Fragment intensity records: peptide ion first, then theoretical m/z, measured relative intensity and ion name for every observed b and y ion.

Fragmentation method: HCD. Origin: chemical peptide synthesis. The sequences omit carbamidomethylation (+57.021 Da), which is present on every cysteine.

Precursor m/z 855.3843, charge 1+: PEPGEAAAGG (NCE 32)
<pre>
204.098 , 20 y_3
227.103 , 140 b_2
324.155 , 30 b_3
346.172 , 30 y_5
381.177 , 50 b_4
475.215 , 10 y_6
510.219 , 100 b_5
532.236 , 10 y_7
581.257 , 130 b_6
629.289 , 1000 y_8
652.294 , 150 b_7
723.331 , 140 b_8
758.332 , 20 y_9
780.352 , 30 b_9
</pre>

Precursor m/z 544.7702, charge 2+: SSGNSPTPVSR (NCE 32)
<pre>
175.071 , 140 b_2
175.119 , 60 y_1
232.093 , 20 b_3
262.151 , 70 y_2
328.690 , 80 y_6^2
346.136 , 90 b_4
372.206 , 40 y_7^2
433.168 , 100 b_5
458.272 , 340 y_4
559.320 , 100 y_5
656.373 , 1000 y_6
743.405 , 330 y_7
857.448 , 70 y_8
914.469 , 160 y_9
</pre>

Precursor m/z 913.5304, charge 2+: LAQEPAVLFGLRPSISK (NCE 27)
<pre>
147.113 , 10 y_1
185.128 , 50 b_2
234.145 , 40 y_2
313.187 , 210 b_3
442.230 , 220 b_4
531.314 , 150 y_5
539.282 , 20 b_5
610.320 , 40 b_6
687.415 , 70 y_6
692.919 , 650 y_13^2
709.388 , 90 b_7
757.440 , 230 y_14^2
821.470 , 260 y_15^2
822.472 , 60 b_8
856.988 , 130 y_16^2
857.520 , 250 y_8
969.540 , 40 b_9
1004.589 , 220 y_9
1117.673 , 310 y_10
1216.741 , 100 y_11
1287.778 , 70 y_12
1295.747 , 90 b_12
1384.831 , 1000 y_13
1513.874 , 160 y_14
1592.916 , 50 b_15
</pre>

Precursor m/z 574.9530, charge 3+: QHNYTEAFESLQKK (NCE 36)
<pre>
147.113 , 260 y_1
266.125 , 180 b_2
275.208 , 470 y_2
302.195 , 60 y_5^2
380.168 , 130 b_3
387.164 , 40 b_6^2
403.266 , 270 y_3
440.250 , 120 y_7^2
475.769 , 60 y_8^2
516.350 , 300 y_4
543.231 , 130 b_4
603.382 , 990 y_5
644.279 , 110 b_5
732.425 , 1000 y_6
773.321 , 190 b_6
844.358 , 280 b_7
879.493 , 540 y_7
950.531 , 300 y_8
1079.573 , 100 y_9
1180.621 , 60 y_10
</pre>

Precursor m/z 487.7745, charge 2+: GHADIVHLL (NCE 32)
<pre>
132.102 , 30 y_1
195.088 , 1000 b_2
245.186 , 180 y_2
266.125 , 170 b_3
365.685 , 930 b_7^2
381.152 , 190 b_4
382.245 , 340 y_3
422.227 , 90 b_8^2
459.264 , 80 y_8^2
481.313 , 40 y_4
494.236 , 320 b_5
593.304 , 860 b_6
594.397 , 20 y_5
709.424 , 50 y_6
730.363 , 160 b_7
780.461 , 140 y_7
</pre>

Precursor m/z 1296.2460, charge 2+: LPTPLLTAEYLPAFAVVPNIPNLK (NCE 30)
<pre>
211.144 , 140 b_2
312.192 , 100 b_3
374.240 , 30 y_3
409.245 , 130 b_4
471.293 , 740 y_4
522.329 , 200 b_5
584.377 , 30 y_5
635.413 , 50 b_6
795.472 , 1000 y_7
807.497 , 30 b_8
894.541 , 140 y_8
936.540 , 90 b_9
993.609 , 40 y_9
1064.646 , 50 y_10
1099.603 , 210 b_10
1211.715 , 30 y_11
1212.688 , 190 b_11
1379.805 , 390 y_13
1492.889 , 40 y_14
</pre>

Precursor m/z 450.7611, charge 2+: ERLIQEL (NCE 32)
<pre>
132.102 , 790 y_1
261.145 , 20 y_2
286.151 , 200 b_2
320.692 , 40 b_5^2
385.214 , 30 b_6^2
399.235 , 290 b_3
512.319 , 930 b_4
640.378 , 1000 b_5
769.420 , 720 b_6
</pre>

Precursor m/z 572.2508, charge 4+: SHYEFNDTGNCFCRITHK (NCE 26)
<pre>
147.113 , 50 y_1
225.098 , 120 b_2
284.172 , 30 y_2
388.162 , 60 b_3
389.661 , 30 b_6^2
407.721 , 20 y_6^2
412.531 , 20 y_9^3
431.538 , 20 y_10^3
447.175 , 100 b_7^2
465.220 , 60 y_11^3
481.255 , 50 y_7^2
497.699 , 40 b_8^2
503.563 , 10 y_12^3
517.204 , 290 b_4
561.271 , 100 y_8^2
618.292 , 200 y_9^2
646.803 , 1000 y_10^2
664.273 , 200 b_5
697.327 , 390 y_11^2
754.840 , 280 y_12^2
778.315 , 100 b_6
811.862 , 60 y_13^2
893.342 , 120 b_7
</pre>

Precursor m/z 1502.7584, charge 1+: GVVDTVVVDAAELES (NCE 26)
<pre>
371.193 , 60 b_4
472.240 , 170 b_5
571.309 , 690 b_6
670.377 , 1000 b_7
769.445 , 620 b_8
833.389 , 130 y_8
884.472 , 360 b_9
932.457 , 60 y_9
955.509 , 680 b_10
1026.547 , 570 b_11
1155.589 , 580 b_12
1268.673 , 310 b_13
1397.716 , 110 b_14
</pre>

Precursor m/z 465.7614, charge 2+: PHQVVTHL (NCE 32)
<pre>
132.102 , 80 y_1
235.119 , 1000 b_2
269.161 , 470 y_2
363.178 , 190 b_3
370.208 , 290 y_3
400.214 , 150 b_7^2
417.235 , 550 y_7^2
462.246 , 100 b_4
469.277 , 150 y_4
561.314 , 90 b_5
568.345 , 190 y_5
662.362 , 150 b_6
696.404 , 240 y_6
833.463 , 100 y_7
</pre>

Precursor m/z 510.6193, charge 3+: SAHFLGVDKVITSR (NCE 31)
<pre>
159.076 , 50 b_2
175.119 , 90 y_1
262.151 , 60 y_2
288.179 , 20 y_5^2
296.135 , 280 b_3
352.227 , 70 y_6^2
363.199 , 400 y_3
409.740 , 50 y_7^2
443.204 , 180 b_4
459.274 , 20 y_8^2
476.283 , 1000 y_4
478.253 , 40 b_9^2
487.785 , 160 y_9^2
527.788 , 80 b_10^2
544.327 , 190 y_10^2
556.288 , 130 b_5
575.351 , 620 y_5
613.309 , 180 b_6
617.861 , 370 y_11^2
686.391 , 160 y_12^2
703.446 , 70 y_6
712.378 , 150 b_7
818.473 , 100 y_7
827.405 , 180 b_8
955.500 , 60 b_9
974.563 , 80 y_9
1087.647 , 50 y_10
</pre>

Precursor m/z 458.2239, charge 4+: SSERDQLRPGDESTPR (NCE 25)
<pre>
136.589 , 30 y_2^2
175.071 , 110 b_2
175.119 , 40 y_1
187.113 , 20 y_3^2
230.629 , 10 y_4^2
272.172 , 440 y_2
288.125 , 10 b_5^2
352.154 , 20 b_6^2
373.219 , 200 y_3
414.534 , 30 b_11^3
457.548 , 50 b_12^3
460.251 , 280 y_4
486.559 , 20 b_13^3
486.746 , 70 b_8^2
507.752 , 50 y_9^2
509.594 , 70 y_13^3
552.608 , 1000 y_14^3
563.784 , 30 b_10^2
564.294 , 110 y_10^2
575.242 , 20 b_5
581.619 , 940 y_15^3
589.294 , 30 y_5
621.297 , 540 b_11^2
628.323 , 50 y_11^2
685.818 , 450 b_12^2
729.334 , 170 b_13^2
779.858 , 20 b_14^2
</pre>

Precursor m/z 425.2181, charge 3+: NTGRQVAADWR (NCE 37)
<pre>
175.119 , 180 y_1
216.098 , 20 b_2
361.198 , 1000 y_2
429.220 , 30 b_4
476.225 , 60 y_3
529.778 , 30 y_9^2
547.262 , 110 y_4
557.279 , 30 b_5
580.302 , 40 y_10^2
618.299 , 130 y_5
656.347 , 10 b_6
717.368 , 30 y_6
845.426 , 20 y_7
</pre>

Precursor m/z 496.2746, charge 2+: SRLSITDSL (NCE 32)
<pre>
132.102 , 320 y_1
219.134 , 340 y_2
244.140 , 40 b_2
329.698 , 40 b_6^2
334.161 , 20 y_3
357.224 , 20 b_3
430.727 , 20 b_8^2
444.257 , 160 b_4
557.341 , 350 b_5
658.388 , 220 b_6
773.415 , 1000 b_7
860.447 , 280 b_8
</pre>